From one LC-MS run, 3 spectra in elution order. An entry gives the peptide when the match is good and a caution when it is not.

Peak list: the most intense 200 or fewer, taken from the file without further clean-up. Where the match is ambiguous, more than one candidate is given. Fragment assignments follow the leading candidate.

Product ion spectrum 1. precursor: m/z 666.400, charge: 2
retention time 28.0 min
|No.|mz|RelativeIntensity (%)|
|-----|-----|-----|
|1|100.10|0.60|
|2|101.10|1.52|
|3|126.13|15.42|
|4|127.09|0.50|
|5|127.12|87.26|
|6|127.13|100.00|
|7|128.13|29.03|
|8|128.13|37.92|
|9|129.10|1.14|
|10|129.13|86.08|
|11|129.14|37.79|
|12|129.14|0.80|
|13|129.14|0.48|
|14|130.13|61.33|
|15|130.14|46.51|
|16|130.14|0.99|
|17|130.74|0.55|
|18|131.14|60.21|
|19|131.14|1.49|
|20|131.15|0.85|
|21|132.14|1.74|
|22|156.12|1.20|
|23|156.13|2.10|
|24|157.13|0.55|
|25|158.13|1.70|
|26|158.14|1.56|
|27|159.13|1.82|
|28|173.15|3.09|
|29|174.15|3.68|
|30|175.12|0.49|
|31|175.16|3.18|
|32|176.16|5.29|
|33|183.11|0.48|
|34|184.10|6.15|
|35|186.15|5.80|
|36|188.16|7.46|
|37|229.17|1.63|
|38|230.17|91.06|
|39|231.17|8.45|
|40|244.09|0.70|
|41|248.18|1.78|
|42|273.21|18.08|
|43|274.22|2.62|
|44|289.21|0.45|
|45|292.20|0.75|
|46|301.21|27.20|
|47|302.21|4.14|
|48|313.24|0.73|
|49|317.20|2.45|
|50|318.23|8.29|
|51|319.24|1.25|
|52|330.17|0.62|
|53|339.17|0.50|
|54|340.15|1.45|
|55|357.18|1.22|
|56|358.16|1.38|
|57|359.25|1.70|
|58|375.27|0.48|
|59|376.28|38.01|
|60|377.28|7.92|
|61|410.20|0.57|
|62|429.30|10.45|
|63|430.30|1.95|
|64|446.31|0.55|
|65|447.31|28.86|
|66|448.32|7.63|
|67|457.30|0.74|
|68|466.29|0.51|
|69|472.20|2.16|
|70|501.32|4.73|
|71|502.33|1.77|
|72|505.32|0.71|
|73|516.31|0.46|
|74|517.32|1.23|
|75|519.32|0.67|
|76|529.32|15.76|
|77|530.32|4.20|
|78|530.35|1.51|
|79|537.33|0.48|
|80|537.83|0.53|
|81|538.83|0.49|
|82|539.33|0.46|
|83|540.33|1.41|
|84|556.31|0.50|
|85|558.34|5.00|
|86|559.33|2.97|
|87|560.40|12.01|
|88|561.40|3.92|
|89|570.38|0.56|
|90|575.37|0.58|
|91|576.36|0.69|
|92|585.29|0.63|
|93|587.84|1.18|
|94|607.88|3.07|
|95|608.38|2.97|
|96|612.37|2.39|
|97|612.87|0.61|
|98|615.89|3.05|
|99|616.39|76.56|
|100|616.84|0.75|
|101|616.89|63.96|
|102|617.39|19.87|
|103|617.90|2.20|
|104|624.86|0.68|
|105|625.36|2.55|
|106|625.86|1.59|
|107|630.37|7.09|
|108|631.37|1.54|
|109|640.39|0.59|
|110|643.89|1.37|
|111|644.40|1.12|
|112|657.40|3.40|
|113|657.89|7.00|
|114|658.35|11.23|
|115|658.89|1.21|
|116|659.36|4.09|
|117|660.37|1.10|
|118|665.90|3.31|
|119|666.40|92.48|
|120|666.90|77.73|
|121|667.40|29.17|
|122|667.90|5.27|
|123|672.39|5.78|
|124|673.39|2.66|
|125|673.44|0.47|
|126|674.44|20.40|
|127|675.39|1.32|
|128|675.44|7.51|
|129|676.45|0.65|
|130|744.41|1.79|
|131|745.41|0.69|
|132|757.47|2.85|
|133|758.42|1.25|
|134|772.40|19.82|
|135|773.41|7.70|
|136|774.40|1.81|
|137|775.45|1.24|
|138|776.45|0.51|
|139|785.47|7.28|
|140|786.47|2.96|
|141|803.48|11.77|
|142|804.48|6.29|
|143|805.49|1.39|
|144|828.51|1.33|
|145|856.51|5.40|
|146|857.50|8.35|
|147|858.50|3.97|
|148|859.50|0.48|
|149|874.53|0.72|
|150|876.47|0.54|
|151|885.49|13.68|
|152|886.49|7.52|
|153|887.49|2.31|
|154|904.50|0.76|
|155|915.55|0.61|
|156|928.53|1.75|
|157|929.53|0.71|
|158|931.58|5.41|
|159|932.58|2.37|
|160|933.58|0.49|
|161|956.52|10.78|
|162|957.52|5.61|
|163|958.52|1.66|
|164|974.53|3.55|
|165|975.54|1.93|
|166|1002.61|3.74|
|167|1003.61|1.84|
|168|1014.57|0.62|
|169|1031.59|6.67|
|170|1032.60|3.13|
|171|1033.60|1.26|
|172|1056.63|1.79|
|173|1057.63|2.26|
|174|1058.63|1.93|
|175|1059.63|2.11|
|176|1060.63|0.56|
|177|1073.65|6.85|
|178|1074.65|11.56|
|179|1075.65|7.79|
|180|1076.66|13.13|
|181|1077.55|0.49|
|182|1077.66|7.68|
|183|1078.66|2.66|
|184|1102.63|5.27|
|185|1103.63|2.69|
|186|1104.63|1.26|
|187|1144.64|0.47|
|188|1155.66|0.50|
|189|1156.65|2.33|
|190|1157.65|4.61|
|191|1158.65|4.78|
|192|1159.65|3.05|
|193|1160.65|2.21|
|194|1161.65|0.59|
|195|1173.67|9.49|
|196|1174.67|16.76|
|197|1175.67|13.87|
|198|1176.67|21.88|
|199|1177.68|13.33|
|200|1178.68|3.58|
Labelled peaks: tag reporter (127.13); precursor++ (666.40); cleaved tag (230.17); tag reporter (127.12); tag reporter (129.13); precursor++ isotope (666.90); tag reporter (130.13); tag reporter (131.14); tag reporter (130.14); y1 (376.28); tag reporter (128.13); tag reporter (129.14); precursor++ 2nd isotope (667.40); tag reporter (128.13); y2 (447.31); b1 (301.21); y4 (674.44); b4 (772.40); a1 (273.21); b2 (529.32); tag reporter (126.13); b5 (885.49); y3 (560.40); y5 (803.48); b3 (658.35); b6 (956.52); y2-H2O (429.30); cleaved tag isotope (231.17); a5 (857.50); y1 isotope (377.28); b4 isotope (773.41); y2 isotope (448.32); b5 isotope (886.49); y4 isotope (675.44); y5-H2O (785.47); a3 (630.37); y6 (1031.59); y5 isotope (804.48); b6 isotope (957.52); precursor++ 3rd isotope (667.90); a2 (501.32); b2 isotope (530.32); b1 isotope (302.21); a5 isotope (858.50); y3 isotope (561.40); precursor-H2O++ (657.40); y6 isotope (1032.60); y5-H2O isotope (786.47); a1 isotope (274.22); b5 2nd isotope (887.49); internal K(succ)EN (472.20); y2-H2O isotope (430.30); b4 2nd isotope (774.40); a4 (744.41); a2 isotope (502.33); a6 (928.53); tag reporter isotope (132.14); y1-NH3 (359.25); b6 2nd isotope (958.52); a3 isotope (631.37); tag reporter (131.14); y5 2nd isotope (805.49); y6 2nd isotope (1033.60); internal ENL (357.18); tag reporter (130.14); tag reporter (131.15); tag reporter (129.14); a6 isotope (929.53); a4 isotope (745.41); y4 2nd isotope (676.45); internal K(succ)ENL (585.29); y6-NH3 (1014.57); internal ENL-H2O (339.17); tag reporter (129.14); a5 2nd isotope (859.50)
ID: (tmt)-AK(succ)ENLAK(tmt)
Probability correct: 0.90
Protein match: Myosin-1 (Myh1, Q5SX40) | Species: Mus musculus | Precursor neutral mass: 1330.785 Da

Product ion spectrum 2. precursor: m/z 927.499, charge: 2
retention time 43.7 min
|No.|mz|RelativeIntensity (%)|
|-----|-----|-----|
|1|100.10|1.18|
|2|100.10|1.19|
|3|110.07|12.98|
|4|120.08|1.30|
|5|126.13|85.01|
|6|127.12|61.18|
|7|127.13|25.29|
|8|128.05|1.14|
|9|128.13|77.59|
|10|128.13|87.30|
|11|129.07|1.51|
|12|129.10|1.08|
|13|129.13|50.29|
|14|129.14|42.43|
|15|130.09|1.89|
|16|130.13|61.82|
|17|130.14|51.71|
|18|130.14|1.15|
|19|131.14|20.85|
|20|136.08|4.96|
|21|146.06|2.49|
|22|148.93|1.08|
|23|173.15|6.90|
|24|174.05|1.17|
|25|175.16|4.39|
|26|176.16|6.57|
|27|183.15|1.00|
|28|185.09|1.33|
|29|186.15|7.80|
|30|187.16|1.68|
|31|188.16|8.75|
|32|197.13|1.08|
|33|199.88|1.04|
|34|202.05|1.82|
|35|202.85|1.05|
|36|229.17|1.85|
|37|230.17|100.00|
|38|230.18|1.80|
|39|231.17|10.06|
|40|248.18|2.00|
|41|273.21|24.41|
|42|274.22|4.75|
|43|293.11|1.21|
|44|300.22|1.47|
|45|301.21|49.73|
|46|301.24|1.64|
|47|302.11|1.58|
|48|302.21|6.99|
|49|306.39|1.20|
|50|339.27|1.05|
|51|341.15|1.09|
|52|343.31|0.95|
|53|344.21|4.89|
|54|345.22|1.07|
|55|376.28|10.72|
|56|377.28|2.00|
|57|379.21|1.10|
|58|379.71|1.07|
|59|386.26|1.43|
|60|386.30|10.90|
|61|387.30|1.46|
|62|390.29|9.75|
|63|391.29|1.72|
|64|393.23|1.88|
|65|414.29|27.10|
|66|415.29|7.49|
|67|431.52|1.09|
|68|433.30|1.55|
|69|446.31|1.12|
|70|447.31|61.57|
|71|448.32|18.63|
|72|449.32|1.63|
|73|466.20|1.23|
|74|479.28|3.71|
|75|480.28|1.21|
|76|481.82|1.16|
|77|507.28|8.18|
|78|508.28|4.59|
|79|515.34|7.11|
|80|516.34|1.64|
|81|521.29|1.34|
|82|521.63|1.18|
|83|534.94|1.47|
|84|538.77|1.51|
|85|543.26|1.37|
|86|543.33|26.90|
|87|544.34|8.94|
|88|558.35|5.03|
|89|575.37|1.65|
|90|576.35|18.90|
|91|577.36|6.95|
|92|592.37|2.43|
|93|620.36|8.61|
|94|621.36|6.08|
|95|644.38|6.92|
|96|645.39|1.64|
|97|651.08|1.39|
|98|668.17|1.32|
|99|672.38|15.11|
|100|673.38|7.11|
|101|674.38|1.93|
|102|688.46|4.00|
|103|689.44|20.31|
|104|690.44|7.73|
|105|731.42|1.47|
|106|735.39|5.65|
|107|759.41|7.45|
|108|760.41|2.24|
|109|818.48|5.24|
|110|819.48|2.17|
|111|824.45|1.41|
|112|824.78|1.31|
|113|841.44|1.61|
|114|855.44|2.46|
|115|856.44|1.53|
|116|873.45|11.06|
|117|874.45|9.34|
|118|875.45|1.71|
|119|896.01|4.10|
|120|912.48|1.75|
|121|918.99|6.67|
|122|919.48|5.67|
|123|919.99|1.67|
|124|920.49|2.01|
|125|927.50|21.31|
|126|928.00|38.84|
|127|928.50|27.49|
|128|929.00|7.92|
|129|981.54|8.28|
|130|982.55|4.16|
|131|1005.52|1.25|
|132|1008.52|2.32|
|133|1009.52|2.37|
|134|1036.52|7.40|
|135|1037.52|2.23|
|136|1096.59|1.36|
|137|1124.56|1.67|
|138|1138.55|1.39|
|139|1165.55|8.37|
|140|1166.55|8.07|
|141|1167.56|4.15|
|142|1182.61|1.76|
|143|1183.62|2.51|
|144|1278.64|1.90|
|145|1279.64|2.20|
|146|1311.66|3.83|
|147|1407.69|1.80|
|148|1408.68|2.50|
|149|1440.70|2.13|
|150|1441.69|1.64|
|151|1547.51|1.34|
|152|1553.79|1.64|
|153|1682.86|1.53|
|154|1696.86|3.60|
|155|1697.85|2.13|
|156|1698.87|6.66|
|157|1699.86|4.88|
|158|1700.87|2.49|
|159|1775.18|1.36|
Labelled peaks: none made
ID: unknown
Precursor neutral mass: 1852.983 Da

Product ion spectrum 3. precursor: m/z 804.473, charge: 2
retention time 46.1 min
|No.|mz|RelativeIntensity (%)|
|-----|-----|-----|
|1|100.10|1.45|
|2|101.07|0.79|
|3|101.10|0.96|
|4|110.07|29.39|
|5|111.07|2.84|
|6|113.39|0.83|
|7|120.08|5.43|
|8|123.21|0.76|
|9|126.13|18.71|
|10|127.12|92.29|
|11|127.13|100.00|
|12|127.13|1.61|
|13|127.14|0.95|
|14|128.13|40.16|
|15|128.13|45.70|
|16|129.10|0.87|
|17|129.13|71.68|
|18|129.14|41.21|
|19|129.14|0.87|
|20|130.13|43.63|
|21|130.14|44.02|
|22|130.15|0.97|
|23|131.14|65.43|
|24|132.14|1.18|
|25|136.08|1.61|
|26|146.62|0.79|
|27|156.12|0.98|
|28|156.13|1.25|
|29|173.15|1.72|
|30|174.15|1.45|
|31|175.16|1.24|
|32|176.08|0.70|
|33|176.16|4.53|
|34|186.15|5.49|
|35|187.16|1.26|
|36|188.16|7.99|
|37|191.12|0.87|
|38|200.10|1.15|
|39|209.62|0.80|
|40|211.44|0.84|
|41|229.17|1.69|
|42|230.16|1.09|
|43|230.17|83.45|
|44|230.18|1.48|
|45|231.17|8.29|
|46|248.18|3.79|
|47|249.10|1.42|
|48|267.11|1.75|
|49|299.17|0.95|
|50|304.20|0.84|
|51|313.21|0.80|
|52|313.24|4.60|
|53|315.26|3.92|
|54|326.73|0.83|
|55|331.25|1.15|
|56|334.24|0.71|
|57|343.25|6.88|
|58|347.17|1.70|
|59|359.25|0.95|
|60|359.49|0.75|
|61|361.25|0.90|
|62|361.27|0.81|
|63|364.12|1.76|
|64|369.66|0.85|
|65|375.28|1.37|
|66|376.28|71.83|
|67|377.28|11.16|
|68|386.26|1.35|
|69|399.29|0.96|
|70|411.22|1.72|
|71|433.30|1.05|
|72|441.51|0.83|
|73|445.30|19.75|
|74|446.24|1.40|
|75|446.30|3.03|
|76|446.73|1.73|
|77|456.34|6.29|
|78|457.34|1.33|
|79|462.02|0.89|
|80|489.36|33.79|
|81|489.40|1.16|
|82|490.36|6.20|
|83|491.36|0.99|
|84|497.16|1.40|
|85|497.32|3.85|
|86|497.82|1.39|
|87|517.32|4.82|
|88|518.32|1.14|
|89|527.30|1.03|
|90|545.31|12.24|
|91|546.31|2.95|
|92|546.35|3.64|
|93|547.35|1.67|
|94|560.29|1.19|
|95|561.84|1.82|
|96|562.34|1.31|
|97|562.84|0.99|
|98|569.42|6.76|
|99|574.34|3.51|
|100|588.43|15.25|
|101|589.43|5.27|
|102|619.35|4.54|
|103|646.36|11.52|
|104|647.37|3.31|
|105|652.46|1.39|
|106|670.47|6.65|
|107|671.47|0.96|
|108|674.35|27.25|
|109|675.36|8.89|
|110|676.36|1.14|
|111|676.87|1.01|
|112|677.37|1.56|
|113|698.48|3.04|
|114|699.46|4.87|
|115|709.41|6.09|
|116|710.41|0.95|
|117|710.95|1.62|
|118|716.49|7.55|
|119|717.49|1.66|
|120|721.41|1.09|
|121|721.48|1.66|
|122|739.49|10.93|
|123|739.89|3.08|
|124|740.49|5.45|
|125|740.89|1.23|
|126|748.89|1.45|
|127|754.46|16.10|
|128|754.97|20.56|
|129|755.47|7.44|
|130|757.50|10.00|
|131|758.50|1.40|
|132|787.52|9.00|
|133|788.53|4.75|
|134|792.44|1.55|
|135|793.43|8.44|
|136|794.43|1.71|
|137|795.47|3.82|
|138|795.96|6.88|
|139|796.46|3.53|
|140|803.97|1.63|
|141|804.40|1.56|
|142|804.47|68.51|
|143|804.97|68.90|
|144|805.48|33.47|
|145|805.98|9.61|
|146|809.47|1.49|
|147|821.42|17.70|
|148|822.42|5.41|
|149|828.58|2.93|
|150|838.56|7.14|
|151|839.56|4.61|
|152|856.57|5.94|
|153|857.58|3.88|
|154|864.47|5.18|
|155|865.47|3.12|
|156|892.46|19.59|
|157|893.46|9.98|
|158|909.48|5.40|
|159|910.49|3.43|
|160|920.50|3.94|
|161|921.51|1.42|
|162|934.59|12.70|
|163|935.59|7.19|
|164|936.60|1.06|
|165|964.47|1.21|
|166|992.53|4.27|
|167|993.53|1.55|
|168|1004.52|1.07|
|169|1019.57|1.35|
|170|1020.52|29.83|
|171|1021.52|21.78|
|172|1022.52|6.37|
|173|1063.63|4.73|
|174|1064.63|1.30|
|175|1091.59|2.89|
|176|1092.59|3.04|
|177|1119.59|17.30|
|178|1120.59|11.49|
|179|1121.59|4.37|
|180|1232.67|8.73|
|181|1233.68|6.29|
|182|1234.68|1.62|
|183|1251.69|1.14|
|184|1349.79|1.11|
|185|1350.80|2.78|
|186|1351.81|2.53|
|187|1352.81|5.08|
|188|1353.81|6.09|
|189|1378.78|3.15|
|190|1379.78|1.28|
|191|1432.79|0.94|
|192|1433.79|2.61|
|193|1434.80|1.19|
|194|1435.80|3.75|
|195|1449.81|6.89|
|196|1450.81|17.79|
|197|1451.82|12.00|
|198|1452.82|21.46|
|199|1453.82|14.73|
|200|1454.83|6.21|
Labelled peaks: tag reporter (127.13); tag reporter (127.12); cleaved tag (230.17); y1 (376.28); tag reporter (129.13); precursor++ isotope (804.97); precursor++ (804.47); tag reporter (131.14); tag reporter (128.13); tag reporter (130.14); tag reporter (130.13); tag reporter (129.14); tag reporter (128.13); y2 (489.36); precursor++ 2nd isotope (805.48); b6 (1020.52); b3 (674.35); b6 isotope (1021.52); b5 (892.46); tag reporter (126.13); b4 (821.42); b7 (1119.59); y3 (588.43); y6 (934.59); b2 (545.31); a3 (646.36); b7 isotope (1120.59); y1 isotope (377.28); b5 isotope (893.46); precursor++ 3rd isotope (805.98); y5 (787.52); b3 isotope (675.36); b8 (1232.67); a4 (793.43); cleaved tag isotope (231.17); y4 (716.49); y6 isotope (935.59); precursor-NH3++ (795.96); b6 2nd isotope (1022.52); b8 isotope (1233.68); y2 isotope (490.36); imm. F (120.08); b4 isotope (822.42); y3 isotope (589.43); a5 (864.47); y4-NH3 (699.46); a2 (517.32); y5 isotope (788.53); y7 (1063.63); b7 2nd isotope (1121.59); a6 (992.53); precursor-H2O++ (795.47); precursor-NH3++ isotope (796.46); a3 isotope (647.37); a5 isotope (865.47); y4-H2O (698.48); a7 isotope (1092.59); b2 isotope (546.31); a7 (1091.59); b5++ (446.73); b4++ (411.22); a4 isotope (794.43); internal FAQ (347.17); y4 isotope (717.49); b8 2nd isotope (1234.68); tag reporter (127.13); a6 isotope (993.53); internal FAQV (446.24); y7 isotope (1064.63); tag reporter isotope (132.14); internal AQ (200.10); b3 2nd isotope (676.36); a2 isotope (518.32); y6 2nd isotope (936.60); b2-H2O (527.30); y2 2nd isotope (491.36); tag reporter (130.15); y1-NH3 (359.25); internal AQV (299.17); tag reporter (127.14); tag reporter (129.14); imm. Q (101.07)
ID: (tmt)-SK(succ)EFAQVIK(tmt)
Probability correct: 0.90
Protein match: Fumarate hydratase, mitochondrial (Fh, P97807) | Species: Mus musculus | Precursor neutral mass: 1606.931 Da

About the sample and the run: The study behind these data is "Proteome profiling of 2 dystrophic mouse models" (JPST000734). The sample was obtained from Mus musculus. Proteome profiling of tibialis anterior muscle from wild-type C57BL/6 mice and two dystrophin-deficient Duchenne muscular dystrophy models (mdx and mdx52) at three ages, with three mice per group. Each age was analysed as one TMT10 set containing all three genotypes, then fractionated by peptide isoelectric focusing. Sample details: strain: C57BL/6 background; material: tibialis anterior muscle; health: mixed: healthy and Duchenne muscular dystrophy models; multiplexed genotypes: wild type, mdx, mdx52 (3 mice each); fraction: IEF fraction 51. Digestion: trypsin. Instrument used: Q Exactive. Fragmentation used: HCD.